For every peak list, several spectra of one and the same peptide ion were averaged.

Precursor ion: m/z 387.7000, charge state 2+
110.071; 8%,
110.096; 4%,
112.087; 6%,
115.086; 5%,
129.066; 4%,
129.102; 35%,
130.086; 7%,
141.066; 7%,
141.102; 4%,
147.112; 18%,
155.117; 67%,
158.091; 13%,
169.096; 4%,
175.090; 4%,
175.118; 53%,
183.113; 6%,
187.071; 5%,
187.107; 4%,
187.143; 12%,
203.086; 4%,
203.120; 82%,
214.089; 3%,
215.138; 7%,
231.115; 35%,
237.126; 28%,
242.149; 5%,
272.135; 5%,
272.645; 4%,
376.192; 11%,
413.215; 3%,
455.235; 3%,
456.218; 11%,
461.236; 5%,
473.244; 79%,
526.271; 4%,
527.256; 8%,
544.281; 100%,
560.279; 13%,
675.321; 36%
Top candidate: VMAPSNR
Reliability: 99%
Modifications: none | Formula: C31H55N11O10S | Matched intensity: 69% | Cleavages seen: 5 of 6 | Protein match: NMN amidohydrolase-like protein YfaY (yfaY, P77808) | Residues: 110-116 | Residues whose order the peaks leave open: S5-N6
Explained peaks: y5 = 544.281; a2 = 203.120; y4 = 473.244; y1 = 175.118; y6 = 675.321; b2 = 231.115; y4(2+) = 237.126; y1-17 = 158.091; y4-17 = 456.218; y3 = 376.192; y5-17 = 527.256; R-17 immonium = 112.087; y2-17 = 272.135; int. AP-28 = 141.102; int. MA-28 = 175.090; y5-18 = 526.271; int. MA = 203.086; int. AP = 169.096; y5(2+) = 272.645; y4-18 = 455.235

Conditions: organism=Escherichia coli. The fragments were produced by HCD.